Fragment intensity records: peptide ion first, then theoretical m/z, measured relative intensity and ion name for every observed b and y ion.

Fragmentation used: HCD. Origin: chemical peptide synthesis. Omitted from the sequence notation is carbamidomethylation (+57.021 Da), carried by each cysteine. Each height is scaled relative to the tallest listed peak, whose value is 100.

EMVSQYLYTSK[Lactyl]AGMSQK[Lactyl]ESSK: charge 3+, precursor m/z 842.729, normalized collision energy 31
1675.784: 1 "y14+"
1512.721: 12 "y13+"
1411.673: 14 "y12+"
1324.641: 7 "y11+"
1202.540: 1 "b10+"
1190.538: 4 "b20++"
1124.525: 62 "y10+"
1115.508: 5 "b9+"
1084.015: 2 "y18++"
1053.488: 100 "y9+"
1014.460: 4 "b8+"
996.467: 18 "y8+"
865.426: 58 "y7+"
851.397: 9 "b7+"
831.381: 6 "b14++"
778.394: 19 "y6+"
737.350: 1 "b12++"
706.340: 8 "y12++"
701.832: 1 "b11++"
662.824: 8 "y11++"
650.336: 35 "y5+"
575.249: 8 "b5+"
562.766: 3 "y10++"
527.248: 3 "y9++"
498.737: 2 "y8++"
450.219: 34 "y4+"
447.191: 10 "b4+"
433.217: 17 "y7++"
389.701: 2 "y6++"
360.159: 18 "b3+"
321.177: 28 "y3+"
261.090: 41 "b2+"
234.145: 11 "y2+"
147.113: 75 "y1+"

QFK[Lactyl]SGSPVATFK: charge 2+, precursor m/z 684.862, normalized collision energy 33
1222.610: 1 "b11+"
1093.589: 36 "y10+"
974.494: 6 "b9+"
903.457: 3 "b8+"
893.473: 100 "y9+"
806.441: 42 "y8+"
749.419: 11 "y7+"
707.336: 2 "b6+"
662.387: 45 "y6+"
565.334: 2 "y5+"
563.282: 1 "b4+"
547.298: 2 "y10++"
476.250: 15 "b3+"
466.266: 29 "y4+"
395.229: 30 "y3+"
375.213: 1 "y7++"
294.181: 29 "y2+"
276.134: 15 "b2+"
147.113: 20 "y1+"

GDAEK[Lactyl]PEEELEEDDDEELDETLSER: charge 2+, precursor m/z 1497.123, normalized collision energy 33
1936.814: 41 "y16+"
1823.730: 40 "y15+"
1450.618: 45 "y12+"
1220.564: 37 "y10+"
1091.521: 43 "y9+"
962.479: 60 "y8+"
849.395: 85 "y7+"
734.368: 100 "y6+"
605.325: 62 "y5+"
504.278: 50 "y4+"
391.194: 47 "y3+"
175.119: 57 "y1+"

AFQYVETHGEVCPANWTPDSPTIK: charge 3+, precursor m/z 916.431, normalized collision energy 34
1703.748: 5 "b15+"
1589.705: 3 "b14+"
1486.699: 3 "y13+"
1421.615: 22 "b12+"
1326.669: 18 "y12+"
1261.585: 26 "b11+"
1244.547: 5 "b22++"
1229.616: 5 "y11+"
1162.516: 32 "b10+"
1158.579: 21 "y10+"
1145.497: 2 "b20++"
1044.536: 22 "y9+"
1033.474: 6 "b9+"
976.452: 7 "b8+"
954.949: 2 "y17++"
945.417: 4 "b16++"
886.420: 5 "y16++"
858.457: 42 "y8+"
839.393: 2 "b7+"
757.409: 100 "y7+"
738.346: 2 "b6+"
663.838: 3 "y12++"
660.356: 7 "y6+"
631.296: 3 "b11++"
609.303: 4 "b5+"
581.762: 3 "b10++"
545.329: 41 "y5+"
510.235: 10 "b4+"
458.297: 31 "y4+"
429.732: 1 "y8++"
379.208: 7 "y7++"
361.245: 3 "y3+"
347.171: 27 "b3+"
260.197: 8 "y2+"
219.113: 15 "b2+"
147.113: 19 "y1+"

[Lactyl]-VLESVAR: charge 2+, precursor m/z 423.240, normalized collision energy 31
674.383: 59 "y6+"
671.361: 1 "b6+"
600.324: 1 "b5+"
561.299: 100 "y5+"
432.257: 93 "y4+"
345.224: 11 "y3+"
337.695: 6 "y6++"
285.181: 19 "b2+"
281.153: 1 "y5++"
246.156: 9 "y2+"
175.119: 30 "y1+"
172.097: 17 "b1+"

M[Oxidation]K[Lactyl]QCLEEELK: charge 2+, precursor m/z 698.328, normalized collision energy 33
760.409: 58 "y6+"
647.325: 73 "y5+"
518.282: 66 "y4+"
476.217: 47 "b3+"
389.239: 25 "y3+"
348.159: 100 "b2+"
260.197: 78 "y2+"
147.113: 63 "y1+"

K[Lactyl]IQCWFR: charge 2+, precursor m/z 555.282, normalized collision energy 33
508.267: 60 "y3+"
442.266: 24 "b3+"
322.187: 57 "y2+"
314.207: 52 "b2+"
175.119: 100 "y1+"